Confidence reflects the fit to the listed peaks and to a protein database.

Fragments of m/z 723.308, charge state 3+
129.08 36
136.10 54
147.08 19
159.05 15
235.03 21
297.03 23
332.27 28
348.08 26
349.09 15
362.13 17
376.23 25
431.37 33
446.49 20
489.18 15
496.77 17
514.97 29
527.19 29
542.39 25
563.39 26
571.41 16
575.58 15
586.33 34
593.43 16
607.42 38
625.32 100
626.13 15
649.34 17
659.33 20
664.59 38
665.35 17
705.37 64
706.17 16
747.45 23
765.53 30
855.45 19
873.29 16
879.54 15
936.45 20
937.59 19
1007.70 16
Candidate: KNSTSSTS[+79.9663]NSSAGNTTNSAGSK
Confidence: 0.15
Alternatives: KNSTS[+79.9663]STSNSSAGNTTNSAGSK - 0.15; KNSTSS[+79.9663]TSNSSAGNTTNSAGSK - 0.15; KNS[+79.9663]TSSTSNSSAGNTTNSAGSK - 0.15; none of these - 0.40
These differ only in where the modification sits.
Measured neutral mass: 2166.902 Da
Matched peaks (first sequence): {"y1-H2O": 129.08, "y1": 147.08, "y4": 362.13, "b4": 431.37, "b10-H3PO4^2+": 489.18, "y6": 563.39, "y7": 664.59, "y8-H2O": 747.45, "y8": 765.53, "b8": 873.29, "y9": 879.54, "y10": 936.45, "y11": 1007.70}

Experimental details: Source species: Mus musculus. Spectrometer: Orbitrap Fusion Lumos. Fragment masses are of low resolution, good to about 0.5 m/z.